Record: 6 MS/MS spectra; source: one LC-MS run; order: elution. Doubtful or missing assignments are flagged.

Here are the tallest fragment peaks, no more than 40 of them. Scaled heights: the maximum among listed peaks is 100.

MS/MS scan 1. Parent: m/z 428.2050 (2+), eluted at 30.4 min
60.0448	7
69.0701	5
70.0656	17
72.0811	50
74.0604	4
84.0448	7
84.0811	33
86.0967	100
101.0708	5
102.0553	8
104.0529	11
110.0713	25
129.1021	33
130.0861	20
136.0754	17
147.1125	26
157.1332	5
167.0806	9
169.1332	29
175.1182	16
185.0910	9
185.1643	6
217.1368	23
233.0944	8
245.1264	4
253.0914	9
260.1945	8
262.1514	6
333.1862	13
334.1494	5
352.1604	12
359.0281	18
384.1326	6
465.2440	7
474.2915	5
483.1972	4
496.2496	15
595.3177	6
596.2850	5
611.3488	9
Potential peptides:
1) EMVYASR (0.99)
Calculated monoisotopic mass: 854.3956 Da
Precursor error: -0.2 ppm
Neutral mass: 854.395 Da
Peak assignments: 60.0448 imm S | 72.0811 imm V | 84.0448 imm E-H2O | 102.0553 a1 | 104.0529 imm M | 136.0754 imm Y | 175.1182 y1 | 233.0944 a2 | 245.1264 y2-NH3 | 262.1514 y2 | 333.1862 y3 | 496.2496 y4 | 595.3177 y5

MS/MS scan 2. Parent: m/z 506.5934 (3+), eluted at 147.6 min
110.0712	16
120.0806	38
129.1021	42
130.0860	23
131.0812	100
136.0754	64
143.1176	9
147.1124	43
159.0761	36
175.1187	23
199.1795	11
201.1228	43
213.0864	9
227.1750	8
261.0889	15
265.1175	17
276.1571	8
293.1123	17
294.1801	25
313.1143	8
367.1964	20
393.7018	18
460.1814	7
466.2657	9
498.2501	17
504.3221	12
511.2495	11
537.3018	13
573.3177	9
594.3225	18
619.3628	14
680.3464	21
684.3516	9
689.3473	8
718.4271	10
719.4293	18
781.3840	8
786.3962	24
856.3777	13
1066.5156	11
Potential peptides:
1) SAGDERPATEPLFK (0.90)
Calculated monoisotopic mass: 1516.7522 Da
Precursor error: +4.1 ppm
Species: Callithrix jacchus
Neutral mass: 1516.758 Da
Peak assignments: 120.0806 imm F | 129.1021 y1-H2O | 130.0860 y1-NH3 | 131.0812 a2 | 147.1124 y1 | 159.0761 b2 | 294.1801 y2 | 313.1143 b4-H2O | 594.3225 y10++ | 680.3464 y12++

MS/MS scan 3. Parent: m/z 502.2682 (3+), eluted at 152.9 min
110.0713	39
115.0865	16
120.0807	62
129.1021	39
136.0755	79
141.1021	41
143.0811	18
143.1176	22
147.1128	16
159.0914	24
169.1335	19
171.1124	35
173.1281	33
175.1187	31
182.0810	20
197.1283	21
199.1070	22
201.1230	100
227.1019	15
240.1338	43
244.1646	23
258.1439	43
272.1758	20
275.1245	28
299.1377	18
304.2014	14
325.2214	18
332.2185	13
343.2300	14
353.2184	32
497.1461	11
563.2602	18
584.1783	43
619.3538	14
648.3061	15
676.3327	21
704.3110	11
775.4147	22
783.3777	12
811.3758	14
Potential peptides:
1) VPPTLEVTHQPMR (0.60)
Neutral mass: 1503.783 Da
Peak assignments: 110.0713 imm H | 169.1335 a2 | 175.1187 y1 | 197.1283 b2 | 619.3538 b6-H2O

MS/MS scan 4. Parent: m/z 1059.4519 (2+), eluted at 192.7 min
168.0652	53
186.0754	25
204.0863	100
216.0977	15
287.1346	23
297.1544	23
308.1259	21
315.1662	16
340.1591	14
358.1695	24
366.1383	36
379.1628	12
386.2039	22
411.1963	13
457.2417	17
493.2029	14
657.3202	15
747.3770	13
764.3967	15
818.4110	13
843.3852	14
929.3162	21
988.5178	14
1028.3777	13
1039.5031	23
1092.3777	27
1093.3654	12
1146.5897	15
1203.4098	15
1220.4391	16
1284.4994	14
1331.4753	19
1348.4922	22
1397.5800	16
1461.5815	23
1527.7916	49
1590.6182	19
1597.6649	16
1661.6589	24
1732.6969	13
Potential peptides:
1) VSQAAAELQQYC(+58.01)M(+15.99)QNAC(+58.01)K (0.99)
Calculated monoisotopic mass: 2116.8864 Da
Precursor error: +1.4 ppm
Species: Callithrix jacchus
Neutral mass: 2116.889 Da
Peak assignments: 287.1346 int(SQA) | 297.1544 b3-H2O | 308.1259 y2 | 315.1662 b3 | 358.1695 int(SQAA) | 379.1628 y3 | 386.2039 b4 | 457.2417 b5 | 493.2029 y4 | 657.3202 b7 | 929.3162 y7 | 1028.3777 y8-CH4SO | 1092.3777 y8 | 1203.4098 y9-NH3 | 1220.4391 y9 | 1284.4994 y10-CH4SO | 1331.4753 y10-NH3 | 1348.4922 y10 | 1397.5800 y11-CH4SO | 1461.5815 y11 | 1590.6182 y12 | 1597.6649 y13-CH4SO | 1661.6589 y13 | 1732.6969 y14

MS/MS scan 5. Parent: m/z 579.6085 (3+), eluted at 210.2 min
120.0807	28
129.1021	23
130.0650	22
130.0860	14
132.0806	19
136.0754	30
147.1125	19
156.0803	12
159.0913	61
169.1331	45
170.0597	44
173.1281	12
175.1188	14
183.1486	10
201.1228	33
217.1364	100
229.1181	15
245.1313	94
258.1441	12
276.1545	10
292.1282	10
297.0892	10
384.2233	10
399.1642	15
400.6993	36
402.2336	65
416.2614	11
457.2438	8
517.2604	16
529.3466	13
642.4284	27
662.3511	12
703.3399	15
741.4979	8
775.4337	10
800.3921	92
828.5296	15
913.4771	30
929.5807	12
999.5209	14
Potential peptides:
1) WC(+58.01)YQVSHLSWLEK (0.90)
Calculated monoisotopic mass: 1735.8028 Da
Precursor error: +0.5 ppm
Species: Callithrix jacchus
Neutral mass: 1735.804 Da
Peak assignments: 129.1021 y1-H2O | 130.0860 y1-NH3 | 136.0754 imm Y | 147.1125 y1 | 159.0913 imm W | 258.1441 y2-H2O | 276.1545 y2 | 662.3511 y5 | 775.4337 y6 | 999.5209 y8
Looks chimeric with: DLTSVLILQR, 2+, precursor 579.35. Ions: 175.1188 y1 | 229.1181 b2 | 416.2614 y3 | 529.3466 y4 | 642.4284 y5 | 741.4979 y6 | 828.5296 y7 | 929.5807 y8

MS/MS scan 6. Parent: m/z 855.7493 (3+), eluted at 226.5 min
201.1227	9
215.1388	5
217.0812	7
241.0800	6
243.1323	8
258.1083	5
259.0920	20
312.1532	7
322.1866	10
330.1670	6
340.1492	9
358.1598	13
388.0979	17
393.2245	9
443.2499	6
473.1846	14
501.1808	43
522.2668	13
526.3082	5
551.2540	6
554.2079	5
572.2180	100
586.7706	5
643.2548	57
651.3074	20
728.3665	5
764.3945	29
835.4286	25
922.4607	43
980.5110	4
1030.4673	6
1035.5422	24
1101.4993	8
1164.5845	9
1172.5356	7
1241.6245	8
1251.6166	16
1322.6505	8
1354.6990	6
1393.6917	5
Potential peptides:
1) LSLESEGAGEGAAAASELSALEEAFR (0.98)
Calculated monoisotopic mass: 2564.2242 Da
Precursor error: +0.7 ppm
Species: Callithrix jacchus
Neutral mass: 2564.226 Da
Peak assignments: 201.1227 b2 | 215.1388 int(LE-CO) | 217.0812 int(ES) | 241.0800 int(EE-H2O) | 243.1323 int(LE) | 258.1083 int(EGA) | 259.0920 int(EE) | 312.1532 int(SLE-H2O) | 322.1866 y2 | 330.1670 int(SLE) | 393.2245 y3 | 443.2499 b4 | 522.2668 y4 | 651.3074 y5 | 764.3945 y6 | 835.4286 y7 | 922.4607 y8 | 1030.4673 b11 | 1035.5422 y9 | 1101.4993 b12 | 1164.5845 y10 | 1172.5356 b13 | 1251.6166 y11 | 1322.6505 y12 | 1393.6917 y13

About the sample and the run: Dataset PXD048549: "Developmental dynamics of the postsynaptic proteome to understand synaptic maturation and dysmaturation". The study's record names Callithrix jacchus and Mus musculus. Sample details: health: normal; time: adult; extract: postsynaptic density fraction. Digestion was done with trypsin. MS2 spectra: HCD, acquired on Q Exactive HF-X.